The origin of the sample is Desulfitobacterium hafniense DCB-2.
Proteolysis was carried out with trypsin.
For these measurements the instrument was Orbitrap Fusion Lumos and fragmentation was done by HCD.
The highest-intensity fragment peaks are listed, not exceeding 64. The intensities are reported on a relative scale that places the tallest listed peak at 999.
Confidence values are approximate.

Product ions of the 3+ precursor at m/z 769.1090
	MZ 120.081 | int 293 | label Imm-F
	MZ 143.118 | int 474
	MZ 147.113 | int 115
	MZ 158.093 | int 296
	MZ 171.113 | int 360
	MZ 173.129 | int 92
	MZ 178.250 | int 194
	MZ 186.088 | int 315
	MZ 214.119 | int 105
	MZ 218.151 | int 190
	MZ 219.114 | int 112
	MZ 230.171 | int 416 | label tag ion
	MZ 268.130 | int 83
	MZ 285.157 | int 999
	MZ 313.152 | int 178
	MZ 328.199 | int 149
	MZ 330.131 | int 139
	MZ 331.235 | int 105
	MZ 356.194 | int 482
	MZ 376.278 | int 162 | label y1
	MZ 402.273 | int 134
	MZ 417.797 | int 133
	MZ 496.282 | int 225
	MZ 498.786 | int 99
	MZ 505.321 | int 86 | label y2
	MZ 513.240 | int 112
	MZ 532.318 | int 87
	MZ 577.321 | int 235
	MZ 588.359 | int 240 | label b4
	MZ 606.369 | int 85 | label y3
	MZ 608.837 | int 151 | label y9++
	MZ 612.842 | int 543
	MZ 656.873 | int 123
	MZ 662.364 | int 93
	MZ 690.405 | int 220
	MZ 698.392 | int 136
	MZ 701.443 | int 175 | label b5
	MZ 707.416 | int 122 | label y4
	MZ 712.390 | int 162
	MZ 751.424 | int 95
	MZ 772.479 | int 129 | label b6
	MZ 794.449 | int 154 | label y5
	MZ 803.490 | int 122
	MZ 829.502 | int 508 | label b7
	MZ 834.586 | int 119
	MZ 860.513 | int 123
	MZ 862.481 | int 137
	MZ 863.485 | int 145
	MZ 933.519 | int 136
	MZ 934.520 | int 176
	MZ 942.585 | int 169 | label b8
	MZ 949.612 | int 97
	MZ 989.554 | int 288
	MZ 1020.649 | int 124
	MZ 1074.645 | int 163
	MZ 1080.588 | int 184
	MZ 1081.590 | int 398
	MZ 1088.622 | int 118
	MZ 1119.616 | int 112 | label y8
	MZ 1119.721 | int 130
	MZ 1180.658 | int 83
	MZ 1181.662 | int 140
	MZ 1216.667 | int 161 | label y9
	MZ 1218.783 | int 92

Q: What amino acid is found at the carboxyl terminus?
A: It is lysine (K).

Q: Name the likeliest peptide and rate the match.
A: [TMT6plex]-SGTLLAGIFPPDLSTTEK[TMT6plex]
P(correct): 0.99
Runners-up: -

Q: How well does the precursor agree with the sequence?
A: The m/z should be 769.1067 in theory, so the error is +3.0 ppm.

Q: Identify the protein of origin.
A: GHMP kinase (Dhaf_1308, B8G246), residues 262 to 279.

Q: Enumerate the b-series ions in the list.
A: b4, b5, b6, b7 and b8.